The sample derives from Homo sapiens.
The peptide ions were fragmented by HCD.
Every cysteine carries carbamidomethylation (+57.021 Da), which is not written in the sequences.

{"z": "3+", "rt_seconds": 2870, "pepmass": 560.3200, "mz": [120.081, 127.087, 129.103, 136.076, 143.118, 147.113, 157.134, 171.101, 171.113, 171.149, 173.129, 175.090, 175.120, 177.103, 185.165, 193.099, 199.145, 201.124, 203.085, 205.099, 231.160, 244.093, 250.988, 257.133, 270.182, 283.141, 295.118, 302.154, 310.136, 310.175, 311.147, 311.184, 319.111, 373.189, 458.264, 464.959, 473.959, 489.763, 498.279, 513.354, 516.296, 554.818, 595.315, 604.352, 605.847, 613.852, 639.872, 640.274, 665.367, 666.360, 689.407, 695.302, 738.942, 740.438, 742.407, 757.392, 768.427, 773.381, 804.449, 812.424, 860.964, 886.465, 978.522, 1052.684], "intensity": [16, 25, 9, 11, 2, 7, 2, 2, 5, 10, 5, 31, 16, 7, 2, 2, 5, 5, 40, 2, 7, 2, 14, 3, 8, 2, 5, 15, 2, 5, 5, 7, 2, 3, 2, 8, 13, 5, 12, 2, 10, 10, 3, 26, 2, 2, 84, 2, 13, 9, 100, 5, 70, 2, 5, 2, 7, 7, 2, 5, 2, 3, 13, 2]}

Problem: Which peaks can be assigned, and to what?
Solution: 175.120 (y1 +R) | 516.296 (y4 +PML) | 498.279 (y8^2+) | 554.818 (y9^2+ +I) | 604.352 (y10^2+ +V) | 639.872 (y11^2+ +A) | 689.407 (y12^2+ +V) | 738.942 (y13^2+ +V) | 203.085 (b2 +AM) | 302.154 (b3 +V) | 978.522 (y8-NH3) | 489.763 (y8-NH3^2+) | 175.090 (a2) | 143.118 (int VA-CO) | 171.113 (int VA) | 171.149 (int VV-CO) | 199.145 (int VV) | 270.182 (int VVA)

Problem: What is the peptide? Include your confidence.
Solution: AMVVAVIPRPEPMLR
Probability: 99%
Other possibilities: none close

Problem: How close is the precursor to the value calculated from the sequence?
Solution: Error in ppm: -2.4 (calculated m/z 560.3214).

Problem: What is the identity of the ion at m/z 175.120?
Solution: Assignment for m/z 175.120: y1, i.e. the last residue (R), charge 1+.